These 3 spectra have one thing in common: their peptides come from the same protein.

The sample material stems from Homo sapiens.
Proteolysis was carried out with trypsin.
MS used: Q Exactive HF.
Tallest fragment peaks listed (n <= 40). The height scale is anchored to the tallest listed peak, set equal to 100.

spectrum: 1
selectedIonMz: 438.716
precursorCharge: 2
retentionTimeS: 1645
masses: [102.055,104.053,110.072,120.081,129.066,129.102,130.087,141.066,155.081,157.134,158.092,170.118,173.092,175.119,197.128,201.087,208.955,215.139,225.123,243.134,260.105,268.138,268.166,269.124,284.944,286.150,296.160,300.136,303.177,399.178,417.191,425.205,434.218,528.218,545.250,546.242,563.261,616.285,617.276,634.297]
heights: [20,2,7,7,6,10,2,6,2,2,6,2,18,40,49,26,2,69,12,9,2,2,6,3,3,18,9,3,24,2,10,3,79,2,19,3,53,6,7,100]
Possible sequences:
  ELAEMQR | near certain, 99%
Peak labels:
- 175.12: y_1
- 303.18: y_2
- 434.22: y_3
- 563.26: y_4
- 634.30: y_5
- 243.13: b_2
- 158.09: y_1-NH3
- 286.15: y_2-NH3
- 417.19: y_3-NH3
- 545.25: y_4-H2O
- 616.29: y_5-H2O
- 617.28: y_5-NH3
- 225.12: b_2-H2O
- 296.16: b_3-H2O
- 425.21: b_4-H2O
- 102.06: a_1
- 215.14: a_2
- 173.09: AE-CO internal
- 201.09: AE internal
- 260.11: MQ internal
- 104.05: imm(M)

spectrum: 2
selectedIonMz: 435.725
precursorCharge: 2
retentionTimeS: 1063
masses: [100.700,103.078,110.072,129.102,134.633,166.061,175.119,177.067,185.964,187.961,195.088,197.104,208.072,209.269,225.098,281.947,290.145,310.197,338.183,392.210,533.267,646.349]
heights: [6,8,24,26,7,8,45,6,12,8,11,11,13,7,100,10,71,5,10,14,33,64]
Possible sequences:
  SHLKDDR | near certain, 99%
Peak labels:
- 175.12: y_1
- 290.15: y_2
- 533.27: y_4
- 646.35: y_5
- 392.21: y_6++
- 225.10: b_2
- 338.18: b_3
- 197.10: a_2
- 110.07: imm(H)

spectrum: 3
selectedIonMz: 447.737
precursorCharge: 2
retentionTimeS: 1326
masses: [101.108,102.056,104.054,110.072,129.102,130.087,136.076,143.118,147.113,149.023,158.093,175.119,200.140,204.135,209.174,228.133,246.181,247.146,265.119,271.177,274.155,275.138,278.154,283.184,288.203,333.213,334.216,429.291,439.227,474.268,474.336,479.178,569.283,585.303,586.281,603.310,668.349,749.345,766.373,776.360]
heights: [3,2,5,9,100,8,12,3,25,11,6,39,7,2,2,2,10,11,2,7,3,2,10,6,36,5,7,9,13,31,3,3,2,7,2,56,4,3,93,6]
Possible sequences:
  KYEGEIR | near certain, 99%
Peak labels:
- 175.12: y_1
- 288.20: y_2
- 474.27: y_4
- 603.31: y_5
- 766.37: y_6
- 158.09: y_1-NH3
- 271.18: y_2-NH3
- 585.30: y_5-H2O
- 586.28: y_5-NH3
- 749.35: y_6-NH3
- 274.16: b_2-H2O
- 275.14: b_2-NH3
- 101.11: a_1
- 439.23: precursor-NH3++
- 479.18: YEGE internal
- 102.06: imm(E)
- 136.08: imm(Y)

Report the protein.
Cingulin-like protein 1 (CGNL1, Q0VF96).

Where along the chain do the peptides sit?
KYEGEIR (868-874), ELAEMQR (985-991), SHLKDDR (1053-1059).

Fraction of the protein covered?
Out of 1302 residues, 21; that is 2%.